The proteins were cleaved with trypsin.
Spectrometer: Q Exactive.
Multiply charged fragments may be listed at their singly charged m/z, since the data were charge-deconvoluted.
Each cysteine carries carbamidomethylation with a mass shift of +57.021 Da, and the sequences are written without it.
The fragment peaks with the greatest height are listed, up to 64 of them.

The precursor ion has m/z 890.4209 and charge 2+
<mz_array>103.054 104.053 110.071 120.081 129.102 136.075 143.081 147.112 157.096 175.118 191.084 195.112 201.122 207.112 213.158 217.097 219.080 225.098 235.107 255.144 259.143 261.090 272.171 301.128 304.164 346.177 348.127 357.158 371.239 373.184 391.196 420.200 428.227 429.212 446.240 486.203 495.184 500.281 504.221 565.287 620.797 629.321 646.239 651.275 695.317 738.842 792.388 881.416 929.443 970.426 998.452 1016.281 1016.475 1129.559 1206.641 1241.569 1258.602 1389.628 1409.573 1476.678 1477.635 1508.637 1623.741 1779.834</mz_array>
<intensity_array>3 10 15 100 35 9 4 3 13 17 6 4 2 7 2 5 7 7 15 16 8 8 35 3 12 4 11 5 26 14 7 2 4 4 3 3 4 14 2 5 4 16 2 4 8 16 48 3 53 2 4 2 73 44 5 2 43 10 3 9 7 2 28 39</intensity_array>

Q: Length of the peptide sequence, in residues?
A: The peptide has 15 residues.

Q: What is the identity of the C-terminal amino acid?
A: Arginine, written R.

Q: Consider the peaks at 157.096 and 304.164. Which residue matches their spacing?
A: The step is 147.068; phenylalanine (F) has residue mass 147.068 and matches it.

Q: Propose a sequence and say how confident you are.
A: GVFSMELSHYEEVPR
Match confidence: very high
Not ruled out: none

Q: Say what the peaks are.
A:
y(1)	175.118
y(2)	272.171
y(3)	371.239
y(4)	500.281
y(5)	629.321
y(6)	792.388
y(7)	929.443
y(8)	1016.475
y(9)	1129.559
y(9)^2	565.287
y(10)	1258.602
y(11)	1389.628
y(12)	1476.678
y(12)^2	738.842
y(13)	1623.741
b(2)	157.096
b(3)	304.164
b(4)	391.196
b(6)	651.275
y(2)-NH3	255.144
y(10)-NH3	1241.569
y(10)-H2O^2	620.797
b(4)-H2O	373.184
b(5)-H2O	504.221
a(2)	129.102
p-H2O^2	881.416
p	1779.834
int(SM-CO)	191.084
int(LS)	201.122
int(FS-CO)	207.112
int(FS-H2O)	217.097
int(SM)	219.080
int(SH)	225.098
int(FS)	235.107
int(ME)	261.090
int(HY)	301.128
Imm-M	104.053
Imm-H	110.071
Imm-F	120.081
Imm-Y	136.075